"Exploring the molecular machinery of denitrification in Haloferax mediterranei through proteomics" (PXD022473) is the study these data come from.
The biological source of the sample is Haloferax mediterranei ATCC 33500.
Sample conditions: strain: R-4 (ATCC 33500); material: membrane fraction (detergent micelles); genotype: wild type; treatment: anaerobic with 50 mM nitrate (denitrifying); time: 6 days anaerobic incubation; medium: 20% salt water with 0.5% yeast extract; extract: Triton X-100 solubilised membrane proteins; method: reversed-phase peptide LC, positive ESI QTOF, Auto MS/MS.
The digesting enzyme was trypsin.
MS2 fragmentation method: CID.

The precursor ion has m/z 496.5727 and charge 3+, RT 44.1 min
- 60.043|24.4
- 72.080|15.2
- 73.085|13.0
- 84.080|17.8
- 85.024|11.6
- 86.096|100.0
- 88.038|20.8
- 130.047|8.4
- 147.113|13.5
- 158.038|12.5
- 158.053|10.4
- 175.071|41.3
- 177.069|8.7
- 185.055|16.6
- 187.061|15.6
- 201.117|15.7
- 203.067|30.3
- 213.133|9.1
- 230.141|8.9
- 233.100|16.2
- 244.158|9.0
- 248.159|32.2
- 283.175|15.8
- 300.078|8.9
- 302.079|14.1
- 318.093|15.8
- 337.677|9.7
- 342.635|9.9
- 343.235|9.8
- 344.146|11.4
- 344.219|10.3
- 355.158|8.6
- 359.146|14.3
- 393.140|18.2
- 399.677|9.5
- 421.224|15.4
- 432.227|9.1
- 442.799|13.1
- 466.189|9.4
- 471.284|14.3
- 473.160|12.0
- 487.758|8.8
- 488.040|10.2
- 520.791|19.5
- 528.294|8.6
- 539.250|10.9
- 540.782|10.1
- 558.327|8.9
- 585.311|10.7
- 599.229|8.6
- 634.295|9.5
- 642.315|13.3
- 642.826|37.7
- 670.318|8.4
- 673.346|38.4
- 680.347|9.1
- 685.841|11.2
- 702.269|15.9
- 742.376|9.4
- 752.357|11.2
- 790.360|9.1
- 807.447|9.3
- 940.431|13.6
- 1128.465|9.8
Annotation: 147.113: y1; 343.235: y3; 471.284: y5; 558.327: y6; 673.346: y7; 702.269: b7; 540.782: y12-H2O^2+; 670.318: y14-NH3^2+; 355.158: internal EGPA; 60.043: S immonium; 72.080: V immonium; 84.080: K-NH3 immonium; 86.096: L/I immonium; 88.038: D immonium
Peptide candidates: {"MEEGPASLDSGAPVK": 0.90}
Molecular formula: C62H102N16O24S
Calculated monoisotopic mass: 1486.6974 Da
Precursor error: -0.7 ppm
Intensity explained: 31%
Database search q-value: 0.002
Source protein: Halocyanin (petE, I3R2S6)
Taxon: Haloferax mediterranei
Order not shown by the fragments: M1-S7, G11-A12, P13-V14